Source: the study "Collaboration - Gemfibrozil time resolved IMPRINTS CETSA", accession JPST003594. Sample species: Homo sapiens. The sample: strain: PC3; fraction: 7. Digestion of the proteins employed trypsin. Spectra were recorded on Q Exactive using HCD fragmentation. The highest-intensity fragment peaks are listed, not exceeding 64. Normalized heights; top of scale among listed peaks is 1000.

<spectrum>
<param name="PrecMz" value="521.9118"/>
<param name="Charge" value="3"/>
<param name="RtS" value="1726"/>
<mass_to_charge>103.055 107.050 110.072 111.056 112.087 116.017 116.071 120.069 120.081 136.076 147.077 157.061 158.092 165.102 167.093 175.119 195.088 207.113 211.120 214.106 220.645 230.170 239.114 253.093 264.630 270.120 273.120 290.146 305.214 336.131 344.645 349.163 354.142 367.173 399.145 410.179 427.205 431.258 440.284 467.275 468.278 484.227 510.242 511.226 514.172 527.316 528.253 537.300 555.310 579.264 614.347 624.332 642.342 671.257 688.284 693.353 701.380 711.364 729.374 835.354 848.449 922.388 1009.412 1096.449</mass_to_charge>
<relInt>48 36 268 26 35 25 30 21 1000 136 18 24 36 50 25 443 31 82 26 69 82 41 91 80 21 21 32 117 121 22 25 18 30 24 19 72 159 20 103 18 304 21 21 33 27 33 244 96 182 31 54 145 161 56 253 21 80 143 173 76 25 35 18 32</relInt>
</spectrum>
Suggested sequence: [TMTpro]-YSSSFC[Carbamidomethyl]THDR, 0.99
PTMs: a TMTpro tag on the N-terminus and carbamidomethylation on C6
Formula: C60[13C]7H99N17[15N]2O22S
Matched intensity: 87%
Cleavages seen: 9 of 9
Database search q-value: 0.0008
Source protein: Thymidine kinase, cytosolic (TK1, P04183)
Species: Homo sapiens
Observed mass: 1562.714 Da
Residues the ladder does not order: none
Fragment matches:
ion	m/z
y1 +R	175.12
y2 +D	290.15
y3 +H	427.21
y3(2+)	214.11
y4 +T	528.25
y4(2+)	264.63
y5 +C[Carbamidomethyl]	688.28
y5(2+)	344.65
y6 +F	835.35
y7 +S	922.39
y8 +S	1009.41
y9 +S	1096.45
b1 +[TMTpro]-Y	468.28
b2 +S	555.31
b3 +S	642.34
b4 +S	729.37
y1-NH3	158.09
y2-NH3	273.12
y3-NH3	410.18
y4-H2O	510.24
y4-NH3	511.23
y5-NH3	671.26
y5-NH3(2+)	336.13
b2-H2O	537.30
b3-H2O	624.33
b4-H2O	711.36
a1	440.28
a2	527.32
a3	614.35
a4	701.38
internal TH-CO	211.12
internal TH	239.11
internal HD	253.09
internal THD	354.14
internal C[Carbamidomethyl]TH	399.15
internal C[Carbamidomethyl]THD	514.17
imm H	110.07
imm R-NH3	112.09
imm F	120.08
imm Y	136.08
whole tag	305.21